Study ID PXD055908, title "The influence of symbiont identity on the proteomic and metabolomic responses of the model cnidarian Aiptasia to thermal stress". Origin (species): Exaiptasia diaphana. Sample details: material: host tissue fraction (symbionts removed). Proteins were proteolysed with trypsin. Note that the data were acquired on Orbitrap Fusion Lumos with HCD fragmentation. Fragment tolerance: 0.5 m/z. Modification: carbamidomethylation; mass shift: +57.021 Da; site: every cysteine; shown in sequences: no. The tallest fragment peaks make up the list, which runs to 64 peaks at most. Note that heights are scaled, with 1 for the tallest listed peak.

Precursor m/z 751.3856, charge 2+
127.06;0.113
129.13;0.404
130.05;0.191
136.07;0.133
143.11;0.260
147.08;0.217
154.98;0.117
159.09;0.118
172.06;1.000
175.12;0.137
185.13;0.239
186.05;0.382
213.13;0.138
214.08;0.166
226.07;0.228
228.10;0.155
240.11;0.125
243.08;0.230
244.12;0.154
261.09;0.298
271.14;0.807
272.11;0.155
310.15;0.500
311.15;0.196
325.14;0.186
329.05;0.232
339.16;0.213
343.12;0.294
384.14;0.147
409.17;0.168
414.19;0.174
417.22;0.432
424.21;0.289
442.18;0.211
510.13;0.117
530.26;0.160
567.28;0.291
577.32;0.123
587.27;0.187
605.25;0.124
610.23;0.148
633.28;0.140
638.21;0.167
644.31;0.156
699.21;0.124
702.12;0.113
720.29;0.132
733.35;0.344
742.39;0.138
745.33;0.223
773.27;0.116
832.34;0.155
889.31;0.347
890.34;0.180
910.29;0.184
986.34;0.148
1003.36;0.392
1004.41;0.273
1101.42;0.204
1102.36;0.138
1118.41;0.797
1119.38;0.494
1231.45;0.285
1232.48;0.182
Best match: GNVIDNGSTNLGVNK
How sure: 0.99
Modified residues: none; Formula: C61H104N20O24; Theoretical neutral mass: 1500.7532 Da; Matched intensity: 53%; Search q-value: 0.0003; Source protein: Class II aldolase/adducin N-terminal domain-containing protein (A0A913WXE9); Taxon: Exaiptasia diaphana; Measured neutral mass: 1500.757 Da; Order not shown by the fragments: G1-N2, G12-V13
Assigned peaks: 172.06 b2, 271.14 b3, 1118.41 y11, 1119.38 y11 isotope, 417.22 y4, 129.13 y1-H2O, 1003.36 y10, 889.31 y9, 261.09 y2, 343.12 y3-NH3, 1231.45 y12, 1004.41 y10 isotope, 243.08 a3 or y2-H2O, 745.33 y7, 147.08 y1, 1101.42 y11-NH3, 1232.48 y12 isotope, 890.34 y9 isotope, 530.26 y5, 644.31 y6, 832.34 y8, 986.34 y10-NH3, 384.14 b4, 1102.36 y11-NH3 isotope, 742.39 parent-H2O(2+), 154.98 b2-NH3